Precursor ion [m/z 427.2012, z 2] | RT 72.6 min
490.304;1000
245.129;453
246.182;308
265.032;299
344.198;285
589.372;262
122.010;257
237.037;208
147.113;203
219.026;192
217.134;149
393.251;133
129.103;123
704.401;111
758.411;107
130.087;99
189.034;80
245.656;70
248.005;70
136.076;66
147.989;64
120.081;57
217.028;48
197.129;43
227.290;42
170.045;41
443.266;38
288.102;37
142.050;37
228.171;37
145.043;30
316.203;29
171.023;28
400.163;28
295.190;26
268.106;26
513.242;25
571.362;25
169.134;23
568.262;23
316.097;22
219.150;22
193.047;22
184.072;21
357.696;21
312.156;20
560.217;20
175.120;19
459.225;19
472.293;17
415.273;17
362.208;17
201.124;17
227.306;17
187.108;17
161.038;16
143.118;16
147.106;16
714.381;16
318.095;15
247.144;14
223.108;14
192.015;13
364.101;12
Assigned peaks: 147.113 y1, 246.182 y2, 393.251 y3, 490.304 y4, 245.656 y4++, 589.372 y5, 295.190 y5++, 704.401 y6, 265.032 b2, 364.101 b3, 129.103 y1-H2O, 130.087 y1-NH3, 228.171 y2-H2O, 472.293 y4-H2O, 122.010 a1, 237.037 a2, 169.134 VP-CO internal, 197.129 VP internal, 217.134 PF-CO internal, 219.150 FV-CO internal, 245.129 PF internal, 247.144 FV internal, 312.156 DVP internal, 344.198 VPF internal, 443.266 VPFV internal, 459.225 DVPF internal, 120.081 imm F
Best hit: C[+45.9877]DVPFVK
Confidence in the match: very strong, 99%
Modified residues: methylthio (MMTS) blocking on C1 | Monoisotopic mass: 852.3874 Da | Cleavages seen: 6 of 6 | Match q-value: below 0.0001 | Stretches of unproven order: none

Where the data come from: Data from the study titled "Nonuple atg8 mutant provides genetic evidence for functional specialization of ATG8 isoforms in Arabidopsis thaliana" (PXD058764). The analysed material came from Arabidopsis thaliana. The study tests whether the nine ATG8 isoforms of Arabidopsis thaliana have specialised functions, using a nonuple atg8 mutant complemented with single isoforms. Proximity labelling proteomics (TurboID fused to ATG8A or ATG8H, with TurboID alone as control) in seedlings under nitrogen starvation or control medium identifies isoform-specific interactors. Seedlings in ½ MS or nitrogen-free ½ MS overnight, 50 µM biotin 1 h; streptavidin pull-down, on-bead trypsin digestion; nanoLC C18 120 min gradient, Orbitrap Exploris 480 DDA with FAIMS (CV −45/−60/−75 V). Experimental condition: strain: Col-0; material: seedlings, 7-day-old; extract: streptavidin pull-down of biotinylated proteins, on-bead trypsin digest. Proteins were subjected to digestion with trypsin. Acquisition: HCD on Orbitrap Exploris 480.